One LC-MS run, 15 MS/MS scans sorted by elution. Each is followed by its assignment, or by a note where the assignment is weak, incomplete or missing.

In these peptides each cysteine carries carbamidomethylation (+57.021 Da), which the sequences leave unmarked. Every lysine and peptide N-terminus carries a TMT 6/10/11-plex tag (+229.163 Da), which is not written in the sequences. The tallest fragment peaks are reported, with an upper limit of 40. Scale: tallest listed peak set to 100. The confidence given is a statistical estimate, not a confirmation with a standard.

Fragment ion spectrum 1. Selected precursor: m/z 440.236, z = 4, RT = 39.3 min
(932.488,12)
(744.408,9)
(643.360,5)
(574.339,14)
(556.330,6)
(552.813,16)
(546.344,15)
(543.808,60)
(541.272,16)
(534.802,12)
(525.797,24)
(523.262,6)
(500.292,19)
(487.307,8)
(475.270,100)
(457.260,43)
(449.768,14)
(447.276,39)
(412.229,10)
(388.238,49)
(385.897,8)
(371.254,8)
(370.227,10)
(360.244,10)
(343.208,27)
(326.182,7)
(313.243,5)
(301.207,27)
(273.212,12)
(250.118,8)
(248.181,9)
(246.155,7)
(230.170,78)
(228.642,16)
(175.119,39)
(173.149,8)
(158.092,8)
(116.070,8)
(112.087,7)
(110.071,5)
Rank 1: ASSVSTKES[Phospho]PAR
Confidence: secure
Share of listed intensity explained: 81%; From protein: Treacle protein (TCOF1, Q13428); Observed mass: 1756.915 Da; Residues the ladder does not order: S5-S9
Peaks accounted for: 112.087 imm R-NH3, 158.092 y1-NH3, 175.119 y1, 230.170 intact tag, 246.155 y2, 273.212 a1, 301.207 b1, 326.182 y3-NH3, 343.208 y3, 360.244 a2, 370.227 b2-H2O, 388.238 b2, 412.229 y4-H3PO4, 447.276 a3, 449.768 y6-H3PO4^2, 457.260 b3-H2O, 475.270 b3, 487.307 internal KE, 500.292 y7-H3PO4^2, 541.272 y5-H3PO4, 543.808 y8-H3PO4^2, 546.344 a4, 556.330 b4-H2O, 574.339 b4, 643.360 b5-H2O, 744.408 b6-H2O

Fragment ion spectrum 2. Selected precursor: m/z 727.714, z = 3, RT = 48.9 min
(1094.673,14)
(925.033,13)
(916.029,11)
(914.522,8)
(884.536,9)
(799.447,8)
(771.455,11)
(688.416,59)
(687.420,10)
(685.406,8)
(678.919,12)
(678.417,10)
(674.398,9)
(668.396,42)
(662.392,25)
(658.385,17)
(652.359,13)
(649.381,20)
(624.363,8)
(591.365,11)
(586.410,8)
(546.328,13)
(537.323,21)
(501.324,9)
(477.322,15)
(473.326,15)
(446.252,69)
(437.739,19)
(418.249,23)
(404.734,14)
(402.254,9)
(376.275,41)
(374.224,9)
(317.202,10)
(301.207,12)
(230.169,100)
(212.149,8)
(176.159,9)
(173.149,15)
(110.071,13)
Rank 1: STPHRT[Phospho]PIIT[Phospho]PNTK
Confidence: secure
Share of listed intensity explained: 55%; From protein: Anillin (ANLN, Q9NQW6); Observed mass: 2180.120 Da; Residues the ladder does not order: P3-H4, T6-T10
Peaks accounted for: 110.071 imm H, 230.169 intact tag, 317.202 b1, 376.275 y1, 404.734 b5^2, 418.249 b2, 446.252 b6-H3PO4^2, 477.322 y2, 591.365 y3, 624.363 a4, 652.359 b4, 688.416 y4, 771.455 y5-H3PO4, 884.536 y6-H3PO4, 1094.673 y8-H3PO4

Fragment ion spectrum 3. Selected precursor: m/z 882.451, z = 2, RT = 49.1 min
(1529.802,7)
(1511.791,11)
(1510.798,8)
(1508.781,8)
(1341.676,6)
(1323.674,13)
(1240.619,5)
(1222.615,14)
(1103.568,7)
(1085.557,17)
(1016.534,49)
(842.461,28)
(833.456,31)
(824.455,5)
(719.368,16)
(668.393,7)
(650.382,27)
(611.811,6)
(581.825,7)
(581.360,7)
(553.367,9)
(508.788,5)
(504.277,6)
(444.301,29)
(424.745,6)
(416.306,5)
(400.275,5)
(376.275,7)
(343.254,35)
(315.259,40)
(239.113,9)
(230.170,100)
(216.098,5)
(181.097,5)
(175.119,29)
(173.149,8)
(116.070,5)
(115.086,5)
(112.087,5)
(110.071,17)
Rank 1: ITHS[Phospho]PTVSQVTER
Confidence: secure
Share of listed intensity explained: 79%; From protein: Ankyrin-1 (ANK1, P16157); Observed mass: 1762.887 Da; Residues the ladder does not order: P5-V7, S8-Q9, V10-E12
Peaks accounted for: 110.071 imm H, 112.087 imm R-NH3, 175.119 y1, 216.098 internal SQ, 230.170 intact tag, 239.113 internal TH, 315.259 a1, 343.254 b1, 416.306 a2, 424.745 b6-H3PO4^2, 444.301 b2, 504.277 y4, 553.367 a3, 581.360 b3, 581.825 b9-H3PO4^2, 611.811 y11-H3PO4^2, 650.382 b4-H3PO4, 719.368 y6, 833.456 precursor-H3PO4^2, 1016.534 y9, 1085.557 y10-H3PO4, 1222.615 y11-H3PO4, 1323.674 y12-H3PO4, 1341.676 b10-H2O

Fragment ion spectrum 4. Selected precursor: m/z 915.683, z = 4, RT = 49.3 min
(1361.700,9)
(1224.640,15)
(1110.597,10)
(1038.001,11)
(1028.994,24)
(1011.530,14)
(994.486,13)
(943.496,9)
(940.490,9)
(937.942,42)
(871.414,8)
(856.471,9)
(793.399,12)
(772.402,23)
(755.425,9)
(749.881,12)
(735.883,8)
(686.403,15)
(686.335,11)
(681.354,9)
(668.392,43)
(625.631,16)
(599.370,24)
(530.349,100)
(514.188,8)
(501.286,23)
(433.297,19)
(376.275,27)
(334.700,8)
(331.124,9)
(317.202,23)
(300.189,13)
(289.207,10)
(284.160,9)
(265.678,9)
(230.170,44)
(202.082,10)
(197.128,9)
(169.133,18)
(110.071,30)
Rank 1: SPSPSSPAAVNHHSSSDISPVSNESTSSS[Phospho]PGK
Confidence: secure
Share of listed intensity explained: 86%; From protein: Peroxisomal membrane protein PEX14 (PEX14, O75381); Observed mass: 3658.703 Da; Residues the ladder does not order: P2-S3, P4-S6, P7-A8, S15-D17, P20-T26, S27-S29
Peaks accounted for: 110.071 imm H, 169.133 internal PV-CO, 197.128 internal PV, 202.082 internal SN, 230.170 intact tag, 265.678 y3^2, 284.160 internal SPV, 289.207 a1, 300.189 y4-H3PO4^2, 317.202 b1, 331.124 internal SNE, 376.275 y1, 433.297 y2, 501.286 b3, 530.349 y3, 599.370 y4-H3PO4, 625.631 b17^3, 681.354 b12^2, 686.403 y5-H3PO4, 749.881 b13^2, 772.402 b6, 793.399 b14^2, 871.414 y6, 937.942 b17^2, 940.490 b8, 994.486 b18^2, 1011.530 b9, 1028.994 b19-H2O^2, 1038.001 b19^2, 1110.597 b10, 1224.640 b11, 1361.700 b12

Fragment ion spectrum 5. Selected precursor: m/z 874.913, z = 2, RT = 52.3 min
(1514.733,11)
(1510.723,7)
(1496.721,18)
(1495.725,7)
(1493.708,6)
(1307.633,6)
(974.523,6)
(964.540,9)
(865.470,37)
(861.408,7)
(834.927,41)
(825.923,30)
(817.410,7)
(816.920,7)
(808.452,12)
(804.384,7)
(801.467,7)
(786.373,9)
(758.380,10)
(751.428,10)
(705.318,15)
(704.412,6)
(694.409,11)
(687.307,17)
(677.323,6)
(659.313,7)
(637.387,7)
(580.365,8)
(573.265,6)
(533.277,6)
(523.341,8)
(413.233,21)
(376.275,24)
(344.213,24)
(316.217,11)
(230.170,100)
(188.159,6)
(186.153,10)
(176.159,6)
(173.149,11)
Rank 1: NS[Phospho]CNVGGGGGGFK
Confidence: secure
Share of listed intensity explained: 62%; From protein: 7SK snRNA methylphosphate capping enzyme (MEPCE, Q7L2J0); Observed mass: 1747.811 Da; Residues the ladder does not order: S2-N4
Peaks accounted for: 230.170 intact tag, 316.217 a1, 344.213 b1, 376.275 y1, 413.233 b2-H3PO4, 523.341 y2, 573.265 b3-H3PO4, 580.365 y3, 637.387 y4, 687.307 b4-H3PO4, 694.409 y5, 751.428 y6, 786.373 b5-H3PO4, 808.452 y7, 825.923 precursor-H3PO4^2, 865.470 y8, 964.540 y9, 1307.633 y12-H3PO4

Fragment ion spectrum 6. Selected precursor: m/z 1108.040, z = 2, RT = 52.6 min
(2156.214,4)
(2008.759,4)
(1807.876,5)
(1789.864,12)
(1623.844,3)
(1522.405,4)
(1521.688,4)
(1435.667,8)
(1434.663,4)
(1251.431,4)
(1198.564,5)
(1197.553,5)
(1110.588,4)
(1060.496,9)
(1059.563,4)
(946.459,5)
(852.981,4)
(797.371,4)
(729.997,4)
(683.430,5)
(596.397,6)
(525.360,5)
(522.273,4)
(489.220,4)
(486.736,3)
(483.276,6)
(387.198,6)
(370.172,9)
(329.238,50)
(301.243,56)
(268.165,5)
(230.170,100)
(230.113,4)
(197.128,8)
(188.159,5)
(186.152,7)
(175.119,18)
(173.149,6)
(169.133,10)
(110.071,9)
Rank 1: VPVASPS[Phospho]AHNISSSGGAPDR
Confidence: favoured
Other contenders: VPVAS[Phospho]PSAHNISSSGGAPDR - outside chance
Positional isomers that this scan does not fully resolve.
From protein: Serine/threonine-protein kinase MARK2 (MARK2, Q7KZI7); Observed mass: 2214.065 Da
Peaks accounted for (top candidate): 110.071 imm H, 169.133 internal PV-CO, 175.119 y1, 197.128 internal PV, 230.170 intact tag, 268.165 internal PVA, 301.243 a1, 329.238 b1, 370.172 y3-NH3, 387.198 y3, 525.360 b3, 596.397 b4, 683.430 b5, 946.459 y10, 1060.496 y11, 1197.553 y12, 1198.564 y12 13C, 1434.663 y15-H3PO4

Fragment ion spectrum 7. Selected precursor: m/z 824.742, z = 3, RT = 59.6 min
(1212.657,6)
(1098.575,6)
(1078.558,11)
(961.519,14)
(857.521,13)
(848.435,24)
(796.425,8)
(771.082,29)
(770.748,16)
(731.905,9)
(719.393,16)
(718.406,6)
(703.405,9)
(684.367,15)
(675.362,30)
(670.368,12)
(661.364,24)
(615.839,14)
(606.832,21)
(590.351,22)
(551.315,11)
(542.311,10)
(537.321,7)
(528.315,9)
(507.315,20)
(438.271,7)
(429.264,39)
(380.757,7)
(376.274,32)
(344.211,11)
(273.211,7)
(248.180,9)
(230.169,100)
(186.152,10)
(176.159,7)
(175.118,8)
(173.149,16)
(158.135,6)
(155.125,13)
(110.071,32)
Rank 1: NSKS[Phospho]PEEHLEEM[Oxidation]MK
Confidence: probable
Share of listed intensity explained: 62%; From protein: Tyrosine-protein kinase BAZ1B (BAZ1B, Q9UIG0); Observed mass: 2471.204 Da; Residues the ladder does not order: S2-M12
Peaks accounted for: 110.071 imm H, 230.169 intact tag, 344.211 b1, 376.274 y1, 429.264 b4-H3PO4^2, 507.315 y2, 542.311 b6-H3PO4^2, 590.351 y3-CH4SO, 606.832 b7-H3PO4^2, 675.362 b8-H3PO4^2, 719.393 y4-CH4SO, 731.905 b9-H3PO4^2, 796.425 b10-H3PO4^2, 848.435 y5-CH4SO, 857.521 b4-H3PO4, 961.519 y6-CH4SO, 1098.575 y7-CH4SO, 1212.657 b7-H3PO4

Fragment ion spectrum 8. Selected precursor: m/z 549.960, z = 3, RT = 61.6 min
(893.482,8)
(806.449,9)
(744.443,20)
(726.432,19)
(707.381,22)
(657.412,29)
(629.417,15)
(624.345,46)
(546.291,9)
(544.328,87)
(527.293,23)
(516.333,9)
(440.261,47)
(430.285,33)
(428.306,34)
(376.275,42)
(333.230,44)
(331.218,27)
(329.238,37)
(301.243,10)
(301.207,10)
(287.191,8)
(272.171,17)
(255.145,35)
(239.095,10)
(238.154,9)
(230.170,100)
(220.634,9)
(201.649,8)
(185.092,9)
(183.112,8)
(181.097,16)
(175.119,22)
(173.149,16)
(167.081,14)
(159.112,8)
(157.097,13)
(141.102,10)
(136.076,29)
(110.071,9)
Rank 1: TVNLSVT[Phospho]PSPAPR
Confidence: secure
Share of listed intensity explained: 66%; From protein: Phosphatase and actin regulator 4 (PHACTR4, Q8IZ21); Observed mass: 1646.858 Da; Residues the ladder does not order: V6-T7, P10-A11
Peaks accounted for: 157.097 internal PS-CO, 167.081 internal PS-H2O, 175.119 y1, 185.092 internal PS, 220.634 y4^2, 230.170 intact tag, 255.145 y2-NH3, 272.171 y2, 331.218 b1, 430.285 b2, 440.261 y4, 516.333 a3, 527.293 y5, 544.328 b3, 624.345 y6, 629.417 a4, 657.412 b4, 707.381 y7-H3PO4, 726.432 b5-H2O, 744.443 b5, 806.449 y8-H3PO4, 893.482 y9-H3PO4

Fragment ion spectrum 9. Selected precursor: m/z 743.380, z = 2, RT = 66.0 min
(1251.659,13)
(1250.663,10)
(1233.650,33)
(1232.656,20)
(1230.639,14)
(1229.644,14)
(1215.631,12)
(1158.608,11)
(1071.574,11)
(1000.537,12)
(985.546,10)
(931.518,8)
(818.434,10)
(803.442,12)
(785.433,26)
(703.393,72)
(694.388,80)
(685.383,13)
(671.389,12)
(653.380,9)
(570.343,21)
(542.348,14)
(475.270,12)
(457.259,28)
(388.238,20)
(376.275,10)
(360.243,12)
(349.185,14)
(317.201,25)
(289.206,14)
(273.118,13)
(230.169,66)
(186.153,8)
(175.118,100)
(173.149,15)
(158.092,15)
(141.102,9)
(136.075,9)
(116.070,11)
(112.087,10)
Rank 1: SAS[Phospho]ITNLSLDR
Confidence: secure
Share of listed intensity explained: 60%; From protein: 1-phosphatidylinositol 3-phosphate 5-kinase (PIKFYVE, Q9Y2I7); Observed mass: 1484.745 Da; Residues the ladder does not order: T5-D10
Peaks accounted for: 112.087 imm R-NH3, 158.092 y1-NH3, 175.118 y1, 230.169 intact tag, 273.118 y2-NH3, 289.206 a1, 317.201 b1, 360.243 a2, 388.238 b2, 457.259 b3-H3PO4, 570.343 b4-H3PO4, 671.389 b5-H3PO4, 694.388 precursor-H3PO4^2, 785.433 b6-H3PO4, 818.434 y7, 931.518 y8, 985.546 b8-H3PO4, 1000.537 y9-H3PO4, 1071.574 y10-H3PO4

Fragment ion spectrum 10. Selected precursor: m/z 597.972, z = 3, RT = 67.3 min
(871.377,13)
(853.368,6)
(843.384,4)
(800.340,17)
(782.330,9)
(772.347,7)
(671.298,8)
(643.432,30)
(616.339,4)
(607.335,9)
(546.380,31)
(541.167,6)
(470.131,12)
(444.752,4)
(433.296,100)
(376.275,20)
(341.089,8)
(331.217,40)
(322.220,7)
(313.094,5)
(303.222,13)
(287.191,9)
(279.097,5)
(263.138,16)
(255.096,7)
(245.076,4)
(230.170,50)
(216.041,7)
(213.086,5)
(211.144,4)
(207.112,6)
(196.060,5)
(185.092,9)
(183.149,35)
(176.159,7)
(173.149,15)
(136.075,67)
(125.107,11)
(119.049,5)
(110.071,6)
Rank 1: TPY[Phospho]EAYDPIGK
Confidence: secure
Share of listed intensity explained: 83%; From protein: Kin of IRRE-like protein 1 (KIRREL1, Q96J84); Observed mass: 1790.894 Da; Residues the ladder does not order: P2-Y3, Y6-D7
Peaks accounted for: 136.075 imm Y, 183.149 internal PI-CO, 185.092 internal DP-CO, 211.144 internal PI, 213.086 internal DP, 216.041 imm Y(ph), 230.170 intact tag, 279.097 internal YD, 303.222 a1, 313.094 internal PY[Phospho]-CO, 322.220 y4^2, 331.217 b1, 341.089 internal PY[Phospho], 376.275 y1, 433.296 y2, 470.131 internal PY[Phospho]E, 541.167 internal PY[Phospho]EA, 546.380 y3, 643.432 y4, 671.298 b3, 772.347 a4, 782.330 b4-H2O, 800.340 b4, 843.384 a5, 853.368 b5-H2O, 871.377 b5

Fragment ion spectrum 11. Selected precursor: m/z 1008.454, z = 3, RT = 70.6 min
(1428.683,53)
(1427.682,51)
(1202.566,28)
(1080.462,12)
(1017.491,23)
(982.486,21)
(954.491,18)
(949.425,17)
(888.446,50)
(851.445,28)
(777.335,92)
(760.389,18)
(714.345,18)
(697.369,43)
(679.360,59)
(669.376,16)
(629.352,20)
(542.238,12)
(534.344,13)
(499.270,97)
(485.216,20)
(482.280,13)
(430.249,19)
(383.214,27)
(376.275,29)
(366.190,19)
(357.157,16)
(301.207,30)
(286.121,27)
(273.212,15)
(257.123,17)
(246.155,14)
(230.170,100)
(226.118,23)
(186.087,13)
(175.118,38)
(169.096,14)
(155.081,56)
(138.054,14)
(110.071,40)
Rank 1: AES[Phospho]PTPGMAQGMEPGAGQEGAMFVHAR
Confidence: secure
Share of listed intensity explained: 87%; From protein: Vacuolar fusion protein MON1 homolog A (MON1A, Q86VX9); Observed mass: 3022.340 Da; Residues the ladder does not order: S3-G7, A9-E13, P14-A16, G17-Q18, G20-A21
Peaks accounted for: 110.071 imm H, 155.081 internal PG, 175.118 y1, 186.087 internal QG, 226.118 internal PGA, 230.170 intact tag, 246.155 y2, 257.123 internal AQG, 273.212 a1, 286.121 internal PGM, 301.207 b1, 357.157 internal PGMA, 366.190 y3-NH3, 383.214 y3, 430.249 b2, 482.280 y4, 485.216 internal PGMAQ, 499.270 b3-H3PO4, 542.238 internal PGMAQG, 629.352 y5, 697.369 b5-H3PO4, 714.345 y14^2, 760.389 y6, 777.335 b5-H2O, 851.445 b7-H3PO4, 888.446 y8, 949.425 b7, 982.486 b8-H3PO4, 1017.491 y9, 1080.462 b8, 1202.566 y11, 1427.682 y14, 1428.683 y14 13C

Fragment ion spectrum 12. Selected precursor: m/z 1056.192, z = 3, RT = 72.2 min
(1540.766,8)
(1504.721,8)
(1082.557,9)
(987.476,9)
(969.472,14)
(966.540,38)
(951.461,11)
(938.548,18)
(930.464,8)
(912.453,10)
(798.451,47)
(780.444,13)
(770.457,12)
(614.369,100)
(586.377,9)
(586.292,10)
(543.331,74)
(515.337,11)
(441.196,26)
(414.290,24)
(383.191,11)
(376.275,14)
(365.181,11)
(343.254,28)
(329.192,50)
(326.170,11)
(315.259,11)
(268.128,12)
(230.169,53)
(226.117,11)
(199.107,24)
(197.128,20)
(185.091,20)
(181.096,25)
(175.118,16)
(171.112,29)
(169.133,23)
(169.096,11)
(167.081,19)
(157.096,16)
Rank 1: LAEAPSPAPTPSPTPVEDLGPQTSTS[Phospho]PGR
Confidence: favoured
Other contenders: LAEAPSPAPTPSPTPVEDLGPQTS[Phospho]TSPGR - outside chance; LAEAPSPAPTPSPTPVEDLGPQTST[Phospho]SPGR - outside chance
Positional isomers that this scan does not fully resolve.
From protein: Protein scribble homolog (SCRIB, Q14160); Observed mass: 3165.554 Da
Peaks accounted for (top candidate): 157.096 internal PS-CO, 167.081 internal PS-H2O, 169.096 internal AP, 169.133 internal PV-CO, 171.112 internal LG, 175.118 y1, 181.096 internal PT-H2O, 185.091 internal PS, 197.128 internal PV, 199.107 internal PT, 226.117 internal PQ, 230.169 intact tag, 315.259 a1, 326.170 internal PVE, 329.192 y3, 343.254 b1, 383.191 internal PTPS, 414.290 b2, 441.196 internal PVED, 515.337 a3, 543.331 b3, 586.292 y6-H3PO4, 586.377 a4, 614.369 b4, 770.457 a6, 780.444 b6-H2O, 798.451 b6, 912.453 y9-H3PO4, 938.548 a8, 966.540 b8, 969.472 y10-H3PO4, 1082.557 y11-H3PO4

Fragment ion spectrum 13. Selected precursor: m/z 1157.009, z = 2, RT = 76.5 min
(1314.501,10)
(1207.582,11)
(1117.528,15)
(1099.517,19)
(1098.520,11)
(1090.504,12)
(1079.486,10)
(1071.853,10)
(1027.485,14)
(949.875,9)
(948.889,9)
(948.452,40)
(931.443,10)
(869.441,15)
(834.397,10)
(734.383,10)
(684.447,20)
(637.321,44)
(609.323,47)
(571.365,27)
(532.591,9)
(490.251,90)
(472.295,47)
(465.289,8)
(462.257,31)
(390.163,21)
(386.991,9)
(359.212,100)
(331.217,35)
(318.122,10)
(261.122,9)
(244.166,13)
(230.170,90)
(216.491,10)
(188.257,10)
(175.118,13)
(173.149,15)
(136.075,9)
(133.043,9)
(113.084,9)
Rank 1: EMFPY[Phospho]EASTPTGISASCR
Confidence: uncertain
Other contenders: EMFPYEAST[Phospho]PTGISASCR - outside chance; EMFPYEAS[Phospho]TPTGISASCR - outside chance
Positional isomers that this scan does not fully resolve.
From protein: Lamina-associated polypeptide 2, isoforms beta/gamma (TMPO, P42167); Observed mass: 2312.003 Da
Peaks accounted for (top candidate): 133.043 imm C(cam), 136.075 imm Y, 175.118 y1, 230.170 intact tag, 318.122 y2-NH3, 331.217 a1, 359.212 b1, 462.257 a2, 490.251 b2, 609.323 a3, 637.321 b3, 948.452 y9, 1207.582 y12

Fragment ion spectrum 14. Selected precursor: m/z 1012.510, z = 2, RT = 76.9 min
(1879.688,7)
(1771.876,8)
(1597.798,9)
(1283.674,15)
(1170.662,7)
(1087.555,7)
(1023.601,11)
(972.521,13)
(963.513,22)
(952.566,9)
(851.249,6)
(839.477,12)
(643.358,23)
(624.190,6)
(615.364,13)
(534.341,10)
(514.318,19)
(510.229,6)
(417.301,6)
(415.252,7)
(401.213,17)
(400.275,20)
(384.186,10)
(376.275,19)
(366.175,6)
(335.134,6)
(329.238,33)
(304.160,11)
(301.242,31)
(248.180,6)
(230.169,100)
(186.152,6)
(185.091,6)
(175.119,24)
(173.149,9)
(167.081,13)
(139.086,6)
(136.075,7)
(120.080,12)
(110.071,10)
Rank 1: VANEPVLAFTQGS[Phospho]PER
Confidence: probable
Other contenders: VANEPVLAFT[Phospho]QGSPER - outside chance
Positional isomers that this scan does not fully resolve.
Share of listed intensity explained: 71%; From protein: Delta-1-pyrroline-5-carboxylate dehydrogenase, mitochondrial (ALDH4A1, P30038); Observed mass: 2023.005 Da; Residues the ladder does not order: P5-V6, T10-S13
Peaks accounted for (top candidate): 120.080 imm F, 175.119 y1, 230.169 intact tag, 301.242 a1, 304.160 y2, 329.238 b1, 384.186 y3-NH3, 400.275 b2, 401.213 y3, 514.318 b3, 615.364 a4, 643.358 b4, 839.477 b6, 952.566 b7, 963.513 precursor-H3PO4^2, 1023.601 b8, 1087.555 y10-H3PO4, 1170.662 b9, 1283.674 y12-H3PO4, 1597.798 y15-H3PO4

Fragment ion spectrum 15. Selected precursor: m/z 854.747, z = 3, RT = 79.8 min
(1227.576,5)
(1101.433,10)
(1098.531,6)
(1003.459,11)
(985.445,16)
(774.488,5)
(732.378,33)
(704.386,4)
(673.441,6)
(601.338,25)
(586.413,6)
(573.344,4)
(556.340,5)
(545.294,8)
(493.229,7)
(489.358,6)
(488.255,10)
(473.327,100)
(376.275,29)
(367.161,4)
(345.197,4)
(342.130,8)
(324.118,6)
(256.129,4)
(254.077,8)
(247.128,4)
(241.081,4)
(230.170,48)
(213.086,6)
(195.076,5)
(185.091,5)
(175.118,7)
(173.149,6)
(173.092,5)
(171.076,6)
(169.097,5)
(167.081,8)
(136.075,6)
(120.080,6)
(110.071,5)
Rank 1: EELMS[Phospho]SDLEETAGSTSIPK
Confidence: uncertain
Other contenders: EELMSS[Phospho]DLEETAGSTSIPK - outside chance
Positional isomers that this scan does not fully resolve.
From protein: Nucleolar protein 56 (NOP56, O00567); Observed mass: 2561.219 Da
Peaks accounted for (top candidate): 173.092 internal TA, 230.170 intact tag, 376.275 y1, 473.327 y2, 488.255 b2, 573.344 a3, 586.413 y3, 601.338 b3, 673.441 y4, 704.386 a4, 732.378 b4, 774.488 y5, 1003.459 b7-H3PO4, 1101.433 b7

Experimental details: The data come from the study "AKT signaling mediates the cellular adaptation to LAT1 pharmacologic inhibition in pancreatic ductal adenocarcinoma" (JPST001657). organism=Homo sapiens. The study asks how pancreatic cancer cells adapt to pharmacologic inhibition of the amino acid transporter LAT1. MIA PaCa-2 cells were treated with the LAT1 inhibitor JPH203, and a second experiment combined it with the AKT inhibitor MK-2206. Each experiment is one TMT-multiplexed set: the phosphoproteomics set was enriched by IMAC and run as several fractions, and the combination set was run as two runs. Proteolysis was carried out with trypsin. Tandem mass spectra were obtained on Q Exactive.